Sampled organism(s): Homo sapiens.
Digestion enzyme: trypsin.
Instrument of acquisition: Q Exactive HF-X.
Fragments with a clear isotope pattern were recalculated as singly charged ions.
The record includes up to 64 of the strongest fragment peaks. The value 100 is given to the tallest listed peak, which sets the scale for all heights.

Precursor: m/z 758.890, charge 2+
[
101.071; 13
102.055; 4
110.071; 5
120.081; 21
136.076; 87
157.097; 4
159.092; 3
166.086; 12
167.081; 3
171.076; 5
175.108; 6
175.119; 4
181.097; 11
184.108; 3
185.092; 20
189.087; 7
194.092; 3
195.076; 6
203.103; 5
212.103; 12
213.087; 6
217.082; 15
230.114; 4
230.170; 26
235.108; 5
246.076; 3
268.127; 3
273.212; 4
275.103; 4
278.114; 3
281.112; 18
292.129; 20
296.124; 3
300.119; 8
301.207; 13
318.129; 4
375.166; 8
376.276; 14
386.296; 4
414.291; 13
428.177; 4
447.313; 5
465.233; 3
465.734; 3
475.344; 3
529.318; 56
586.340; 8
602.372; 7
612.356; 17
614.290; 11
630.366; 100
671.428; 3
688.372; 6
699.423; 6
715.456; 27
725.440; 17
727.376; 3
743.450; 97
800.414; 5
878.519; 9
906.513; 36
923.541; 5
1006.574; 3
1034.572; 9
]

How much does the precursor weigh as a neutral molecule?
Take the m/z, subtract 1.00728, multiply what remains by 2, and you get 1515.765 Da.

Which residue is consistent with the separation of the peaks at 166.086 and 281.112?
The gap is 115.026, which matches aspartate (D), residue mass 115.027.

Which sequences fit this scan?
[+229.1629]-AIDTIYQTTDF
ID confidence: 99%

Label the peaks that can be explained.
- y1+ +F, 166.09
- y2+ +D, 281.11
- b1+ +[+229.1629]-A, 301.21
- b2+ +I, 414.29
- b3+ +D, 529.32
- b4+ +T, 630.37
- b5+ +I, 743.45
- b6+ +Y, 906.51
- b7+ +Q, 1034.57
- b4-H2O+, 612.36
- b5-H2O+, 725.44
- a1+, 273.21
- a2+, 386.30
- a4+, 602.37
- a5+, 715.46
- a6+, 878.52
- a7+, 1006.57
- int TT-CO, 175.11
- int TT-H2O, 185.09
- int DT-CO, 189.09
- int TT, 203.10
- int QT-H2O, 212.10
- int DT, 217.08
- int QT, 230.11
- int YQ, 292.13
- int TTD-H2O, 300.12
- int TTD, 318.13
- imm. Q, 101.07
- imm. F, 120.08
- imm. Y, 136.08
- whole tag, 230.17

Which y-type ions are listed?
y1 and y2.